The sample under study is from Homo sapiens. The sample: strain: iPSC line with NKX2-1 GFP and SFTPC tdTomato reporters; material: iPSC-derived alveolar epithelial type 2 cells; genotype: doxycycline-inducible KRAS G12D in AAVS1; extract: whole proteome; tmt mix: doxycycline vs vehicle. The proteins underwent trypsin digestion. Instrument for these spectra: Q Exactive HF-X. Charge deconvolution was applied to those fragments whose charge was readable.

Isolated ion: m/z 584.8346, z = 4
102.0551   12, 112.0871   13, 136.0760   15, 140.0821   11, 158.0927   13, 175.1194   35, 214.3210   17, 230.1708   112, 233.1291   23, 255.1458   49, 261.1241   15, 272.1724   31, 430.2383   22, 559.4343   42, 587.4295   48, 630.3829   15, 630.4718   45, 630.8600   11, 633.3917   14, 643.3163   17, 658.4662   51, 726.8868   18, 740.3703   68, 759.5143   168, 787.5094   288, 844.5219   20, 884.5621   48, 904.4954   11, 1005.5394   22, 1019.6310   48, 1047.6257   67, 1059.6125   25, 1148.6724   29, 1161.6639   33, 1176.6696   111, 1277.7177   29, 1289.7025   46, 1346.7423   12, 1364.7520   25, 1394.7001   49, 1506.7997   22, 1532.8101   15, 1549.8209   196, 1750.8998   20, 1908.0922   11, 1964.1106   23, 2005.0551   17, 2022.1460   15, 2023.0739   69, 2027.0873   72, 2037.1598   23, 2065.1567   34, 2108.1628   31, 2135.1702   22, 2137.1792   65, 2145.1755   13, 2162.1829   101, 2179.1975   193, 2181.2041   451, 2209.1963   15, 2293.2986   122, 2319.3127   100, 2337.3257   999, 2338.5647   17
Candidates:
1. (+229.16)-K(+229.16)AEPYETSQGK(+229.16)GTPR, confident
Mods: a TMT 6/10/11-plex tag on the N-terminus, a TMT 6/10/11-plex tag on K1 and a TMT 6/10/11-plex tag on K11
Theoretical neutral mass: 2335.3104 Da
Cleavages seen: 14 of 14
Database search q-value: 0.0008
Source protein: Serine/threonine-protein kinase tousled-like 2 (TLK2, Q86UE8)
Position in protein: 66-80
Precursor neutral mass: 2335.309 Da
Peak labels: b3 (787.5094), b10 (1549.8209), a3 (759.5143), tag ion (230.1708), b6 (1176.6696), b5 (1047.6257), b2 (658.4662), y2-NH3 (255.1458), b1 (587.4295), b4 (884.5621), a5 (1019.6310), y10 (1289.7025), a2 (630.4718), a1 (559.4343), y1 (175.1194), b13 (2065.1567), y2 (272.1724), b7 (1277.7177), a6 (1148.6724), y8 (1059.6125), b8 (1364.7520), a13 (2037.1598), b12 (1964.1106), y4 (430.2383), y6 (844.5219), y11 2+ (726.8868), imm(Y) (136.0760), b10-NH3 (1532.8101), int. SQGK(+229.16) (630.3829), y1-NH3 (158.0927), imm(R-NH3) (112.0871), b14-NH3 (2145.1755), imm(E) (102.0551), b8-H2O (1346.7423)